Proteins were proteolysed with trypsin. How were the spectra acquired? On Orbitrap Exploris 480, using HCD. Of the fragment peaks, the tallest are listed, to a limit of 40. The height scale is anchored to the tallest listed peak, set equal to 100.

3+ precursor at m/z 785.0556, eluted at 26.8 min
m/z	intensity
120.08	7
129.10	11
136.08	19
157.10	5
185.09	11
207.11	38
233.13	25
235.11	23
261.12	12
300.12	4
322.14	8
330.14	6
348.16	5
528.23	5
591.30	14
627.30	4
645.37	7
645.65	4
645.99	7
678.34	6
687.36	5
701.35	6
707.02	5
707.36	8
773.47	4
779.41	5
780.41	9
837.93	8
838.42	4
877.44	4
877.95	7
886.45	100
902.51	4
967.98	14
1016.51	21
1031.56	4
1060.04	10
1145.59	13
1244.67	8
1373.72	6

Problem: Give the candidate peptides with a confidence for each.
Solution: SFSPYPDSVEVNEEKNLATAR [99%]

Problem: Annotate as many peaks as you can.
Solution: imm. F at 120.08 | imm. Y at 136.08 | SP-CO internal at 157.10 | SP internal at 185.09 | a(2) at 207.11 | PY-CO internal at 233.13 | b(2) at 235.11 | PY internal at 261.12 | PDS internal at 300.12 | b(3) at 322.14 | SPY-H2O internal at 330.14 | SPY internal at 348.16 | PDSVE internal at 528.23 | PDSVEV internal at 627.30 | y(6) at 645.37 | y(12)-H2O++ at 678.34 | y(12)++ at 687.36 | y(19)+++ at 707.02 | y(19)+++ 13C at 707.36 | y(7) at 773.47 | y(14)++ at 780.41 | y(15)++ at 837.93 | y(16)-H2O++ at 877.44 | y(16)-NH3++ at 877.95 | y(16)++ at 886.45 | y(8) at 902.51 | y(17)++ at 967.98 | y(18)++ at 1016.51 | y(9) at 1031.56 | y(19)++ at 1060.04 | y(10) at 1145.59 | y(11) at 1244.67 | y(12) at 1373.72